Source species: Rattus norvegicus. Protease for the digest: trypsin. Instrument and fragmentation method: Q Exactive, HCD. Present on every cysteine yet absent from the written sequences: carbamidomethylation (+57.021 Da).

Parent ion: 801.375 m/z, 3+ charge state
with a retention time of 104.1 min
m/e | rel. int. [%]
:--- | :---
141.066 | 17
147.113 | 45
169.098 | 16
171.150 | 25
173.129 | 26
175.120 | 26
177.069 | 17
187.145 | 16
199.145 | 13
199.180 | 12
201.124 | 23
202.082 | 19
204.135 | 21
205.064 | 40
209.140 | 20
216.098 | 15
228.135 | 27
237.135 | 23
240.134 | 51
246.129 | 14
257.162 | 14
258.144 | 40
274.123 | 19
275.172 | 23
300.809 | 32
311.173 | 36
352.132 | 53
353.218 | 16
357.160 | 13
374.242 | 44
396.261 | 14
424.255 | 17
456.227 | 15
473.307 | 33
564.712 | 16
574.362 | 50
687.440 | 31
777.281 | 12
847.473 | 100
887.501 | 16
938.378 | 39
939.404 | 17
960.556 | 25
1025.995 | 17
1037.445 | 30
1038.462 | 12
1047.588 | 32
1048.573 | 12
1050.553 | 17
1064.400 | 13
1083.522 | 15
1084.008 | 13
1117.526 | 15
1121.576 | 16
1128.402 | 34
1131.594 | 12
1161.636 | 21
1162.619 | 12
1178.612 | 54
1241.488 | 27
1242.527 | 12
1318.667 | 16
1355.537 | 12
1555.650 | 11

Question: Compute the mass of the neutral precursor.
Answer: Subtract 1.00728 from the m/z and multiply the result by 3: 2401.103 Da.

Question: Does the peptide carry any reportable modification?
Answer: Yes. Modification list: oxidation on M1.

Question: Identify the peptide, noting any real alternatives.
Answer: M[Oxidation]GFCTDREDINSLCLTVVQK (prob. 99%)

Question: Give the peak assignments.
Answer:
y1	147.113
y2	275.172
y3	374.242
y4	473.307
y5	574.362
y6	687.440
y7	847.473
y8	960.556
y9	1047.588
y10	1161.636
y17++	1025.995
b2	205.064
b3	352.132
b9	1128.402
b9++	564.712
b10	1241.488
b11	1355.537
b13	1555.650
y2-H2O	257.162
y2-NH3	258.144
b2-CH4SO	141.066
a2	177.069
int. VV-CO	171.150
int. SL-CO	173.129
int. VV	199.145
int. SL	201.124
int. NS	202.082
int. IN	228.135
int. LC-CO	246.129
int. LC	274.123

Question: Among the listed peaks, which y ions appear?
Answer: y1, y2, y3, y4, y5, y6, y7, y8, y9, y10 and y17.